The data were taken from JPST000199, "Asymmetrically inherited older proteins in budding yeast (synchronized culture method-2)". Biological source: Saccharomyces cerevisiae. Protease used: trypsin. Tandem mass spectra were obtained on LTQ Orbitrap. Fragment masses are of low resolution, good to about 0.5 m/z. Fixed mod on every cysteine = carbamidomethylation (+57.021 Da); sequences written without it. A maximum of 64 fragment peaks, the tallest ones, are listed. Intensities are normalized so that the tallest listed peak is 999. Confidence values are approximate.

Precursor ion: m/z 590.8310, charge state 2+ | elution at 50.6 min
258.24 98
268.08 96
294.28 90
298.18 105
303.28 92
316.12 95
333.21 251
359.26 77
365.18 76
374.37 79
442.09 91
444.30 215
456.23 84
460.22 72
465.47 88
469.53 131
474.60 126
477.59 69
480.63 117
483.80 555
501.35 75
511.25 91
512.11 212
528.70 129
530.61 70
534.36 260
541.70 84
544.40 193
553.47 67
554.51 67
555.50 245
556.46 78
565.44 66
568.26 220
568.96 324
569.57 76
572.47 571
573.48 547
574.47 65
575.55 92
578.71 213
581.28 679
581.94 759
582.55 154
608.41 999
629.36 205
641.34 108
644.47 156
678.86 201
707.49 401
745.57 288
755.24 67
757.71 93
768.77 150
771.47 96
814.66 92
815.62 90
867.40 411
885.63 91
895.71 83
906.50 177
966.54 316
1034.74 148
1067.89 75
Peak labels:
* 374.37 = y3+
* 511.25 = y4+
* 608.41 = y5+
* 707.49 = y6+
* 867.40 = y7+
* 966.54 = y8+
* 483.80 = y8++
* 534.36 = y9++
* 906.50 = b8+
* 456.23 = b4-H2O+
* 581.94 = p-H2O++
Proposed sequence: ITVCVPHVQK
ID confidence: 99%
Chemical formula: C52H89N15O14S | Mass error: +3.4 ppm | Bond coverage: 8 of 9 | Protein: Probable tubulin--tyrosine ligase PBY1 (PBY1, P38254) | Location: 36-45 | Species: Saccharomyces cerevisiae | Precursor neutral mass: 1179.647 Da | Order not fixed by the main ion series: Q9-K10